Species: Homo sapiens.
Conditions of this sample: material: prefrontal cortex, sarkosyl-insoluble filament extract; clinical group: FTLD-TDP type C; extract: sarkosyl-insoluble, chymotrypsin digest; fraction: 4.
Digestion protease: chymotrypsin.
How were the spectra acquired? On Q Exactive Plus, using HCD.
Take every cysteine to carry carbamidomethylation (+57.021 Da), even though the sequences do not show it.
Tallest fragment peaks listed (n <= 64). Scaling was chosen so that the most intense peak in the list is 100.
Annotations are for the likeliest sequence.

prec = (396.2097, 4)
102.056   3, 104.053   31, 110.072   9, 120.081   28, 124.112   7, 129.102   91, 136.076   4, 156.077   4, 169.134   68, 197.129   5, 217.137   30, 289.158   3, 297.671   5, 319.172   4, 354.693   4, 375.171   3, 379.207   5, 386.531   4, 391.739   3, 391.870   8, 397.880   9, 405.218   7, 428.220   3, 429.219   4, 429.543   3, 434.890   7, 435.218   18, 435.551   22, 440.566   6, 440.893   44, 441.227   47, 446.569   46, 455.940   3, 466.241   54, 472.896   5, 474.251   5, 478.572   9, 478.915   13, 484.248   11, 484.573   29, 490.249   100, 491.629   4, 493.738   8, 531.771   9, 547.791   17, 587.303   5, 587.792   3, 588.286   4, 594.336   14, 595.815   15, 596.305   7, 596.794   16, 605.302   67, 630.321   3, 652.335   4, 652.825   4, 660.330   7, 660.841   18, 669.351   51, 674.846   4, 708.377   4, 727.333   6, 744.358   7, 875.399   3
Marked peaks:
| m/z | ion |
|---|---|
| 379.207 | y3 |
| 466.241 | y4 |
| 594.336 | y5 |
| 297.671 | y5++ |
| 708.377 | y6 |
| 354.693 | y6++ |
| 405.218 | y7++ |
| 547.791 | y9++ |
| 605.302 | y10++ |
| 669.351 | y11++ |
| 446.569 | y11+++ |
| 490.249 | y12+++ |
| 289.158 | y5-NH3++ |
| 596.794 | y10-NH3++ |
| 660.841 | y11-NH3++ |
| 217.137 | a2 |
| 375.171 | int MKD |
| 102.056 | E immonium |
| 104.053 | M immonium |
| 120.081 | F immonium |
What it could be:
* LMKDRETNKSRGF | almost certain
Chemical formula: C66H112N22O21S
Mass error: +0.2 ppm
Explained intensity: 48%
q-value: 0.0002
Order not fixed by the main ion series: R5-E6, R11-F13